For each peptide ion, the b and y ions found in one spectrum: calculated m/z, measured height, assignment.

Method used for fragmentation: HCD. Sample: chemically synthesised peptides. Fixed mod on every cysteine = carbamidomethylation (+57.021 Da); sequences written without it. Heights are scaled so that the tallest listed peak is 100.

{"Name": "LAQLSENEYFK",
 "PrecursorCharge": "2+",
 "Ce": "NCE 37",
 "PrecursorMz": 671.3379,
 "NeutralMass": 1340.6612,
 "mz": [147.113, 185.128, 294.181, 313.187, 426.271, 457.245, 586.287, 700.330, 829.373, 916.405, 1029.489, 1157.547, 1228.584],
 "intensity": [55, 79, 94, 87, 5, 83, 28, 50, 24, 100, 50, 7, 8],
 "annotation": ["y1", "b2", "y2", "b3", "b4", "y3", "y4", "y5", "y6", "y7", "y8", "y9", "y10"]}

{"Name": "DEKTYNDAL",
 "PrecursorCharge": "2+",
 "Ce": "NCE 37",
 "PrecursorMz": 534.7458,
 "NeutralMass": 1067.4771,
 "mz": [132.102, 203.139, 245.077, 373.172, 376.167, 433.680, 474.219, 637.283, 751.326, 824.415, 866.353],
 "intensity": [100, 26, 27, 17, 4, 7, 32, 22, 18, 5, 43],
 "annotation": ["y1", "y2", "b2", "b3", "b6^2", "b7^2", "b4", "b5", "b6", "y7", "b7"]}

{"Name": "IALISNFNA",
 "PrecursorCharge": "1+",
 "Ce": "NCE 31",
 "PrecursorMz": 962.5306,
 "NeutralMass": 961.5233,
 "mz": [185.128, 204.098, 298.213, 351.166, 411.297, 465.209, 498.329, 552.241, 612.372, 759.440],
 "intensity": [50, 9, 100, 19, 10, 3, 5, 5, 6, 12],
 "annotation": ["b2", "y2", "b3", "y3", "b4", "y4", "b5", "y5", "b6", "b7"]}

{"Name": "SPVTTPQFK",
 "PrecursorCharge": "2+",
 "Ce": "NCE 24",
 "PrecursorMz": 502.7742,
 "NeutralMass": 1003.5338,
 "mz": [147.113, 185.092, 284.160, 294.181, 385.208, 410.732, 422.240, 459.258, 486.256, 519.293, 620.340, 711.367, 721.388, 820.456, 858.436, 917.509],
 "intensity": [5, 43, 33, 6, 12, 7, 2, 72, 5, 35, 34, 2, 100, 56, 2, 2],
 "annotation": ["y1", "b2", "b3", "y2", "b4", "y7^2", "y3", "y8^2", "b5", "y4", "y5", "b7", "y6", "y7", "b8", "y8"]}

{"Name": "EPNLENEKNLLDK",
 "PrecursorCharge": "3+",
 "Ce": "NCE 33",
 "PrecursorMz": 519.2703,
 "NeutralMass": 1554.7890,
 "mz": [147.113, 262.140, 365.727, 375.224, 430.248, 487.269, 488.308, 551.791, 602.351, 608.333, 647.836, 665.354, 713.880, 730.446, 859.488, 973.531, 1102.574],
 "intensity": [50, 75, 8, 43, 8, 58, 18, 100, 48, 70, 15, 58, 5, 25, 15, 25, 18],
 "annotation": ["y1", "y2", "y6^2", "y3", "y7^2", "y8^2", "y4", "y9^2", "y5", "y10^2", "b11^2", "y11^2", "y12^2", "y6", "y7", "y8", "y9"]}

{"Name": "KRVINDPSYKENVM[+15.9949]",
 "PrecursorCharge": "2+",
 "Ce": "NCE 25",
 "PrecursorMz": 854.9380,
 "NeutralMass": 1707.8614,
 "mz": [166.053, 265.122, 285.203, 379.165, 497.356, 508.207, 601.338, 611.399, 636.302, 665.859, 722.881, 726.426, 772.415, 790.891, 799.365, 910.510, 983.450, 1073.574, 1201.669, 1330.711],
 "intensity": [6, 6, 2, 5, 4, 2, 3, 3, 6, 7, 18, 100, 83, 6, 2, 2, 63, 6, 4, 3],
 "annotation": ["y1", "y2", "b2", "y3", "b4", "y4", "b10^2", "b5", "y5", "b11^2", "b12^2", "b6", "b13^2", "y13^2", "y6", "b8", "y8", "b9", "b10", "b11"]}

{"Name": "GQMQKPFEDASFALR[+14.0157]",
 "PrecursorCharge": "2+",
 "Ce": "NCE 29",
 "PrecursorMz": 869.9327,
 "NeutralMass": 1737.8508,
 "mz": [186.087, 189.135, 302.219, 317.128, 445.186, 573.281, 583.796, 607.356, 647.843, 678.393, 711.872, 777.393, 793.420, 922.463, 1061.472, 1069.531, 1166.584, 1294.679, 1422.738, 1437.647],
 "intensity": [23, 6, 15, 12, 8, 3, 1, 1, 9, 8, 3, 7, 3, 3, 1, 3, 100, 10, 3, 11],
 "annotation": ["b2", "y1", "y2", "b3", "b4", "b5", "y10^2", "y5", "y11^2", "y6", "y12^2", "y13^2", "y7", "y8", "b9", "y9", "y10", "y11", "y12", "b13"]}

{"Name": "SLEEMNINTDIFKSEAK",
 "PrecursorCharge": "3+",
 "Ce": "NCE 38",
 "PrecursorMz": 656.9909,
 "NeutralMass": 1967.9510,
 "mz": [147.113, 201.123, 218.150, 330.166, 347.193, 355.198, 411.740, 434.225, 519.777, 562.320, 576.798, 633.340, 690.362, 709.388, 822.472, 937.499, 1038.547, 1152.589, 1265.674, 1379.717],
 "intensity": [27, 100, 46, 29, 9, 2, 2, 55, 4, 40, 7, 2, 5, 49, 25, 24, 25, 43, 9, 2],
 "annotation": ["y1", "b2", "y2", "b3", "y3", "y6^2", "y7^2", "y4", "y9^2", "y5", "y10^2", "y11^2", "y12^2", "y6", "y7", "y8", "y9", "y10", "y11", "y12"]}

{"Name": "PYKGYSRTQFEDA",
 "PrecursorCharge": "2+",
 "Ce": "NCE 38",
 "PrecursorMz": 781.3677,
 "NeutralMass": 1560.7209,
 "mz": [205.082, 261.123, 389.218, 446.240, 477.246, 481.193, 541.275, 614.809, 651.310, 679.330, 852.436, 866.400, 953.432, 1081.542, 1116.496, 1173.517, 1301.612, 1464.675],
 "intensity": [8, 18, 5, 5, 2, 3, 4, 3, 7, 2, 3, 3, 20, 4, 17, 100, 52, 15],
 "annotation": ["y2", "b2", "b3", "b4", "b8^2", "y4", "b9^2", "b10^2", "y11^2", "b11^2", "b7", "y7", "y8", "b9", "y9", "y10", "y11", "y12"]}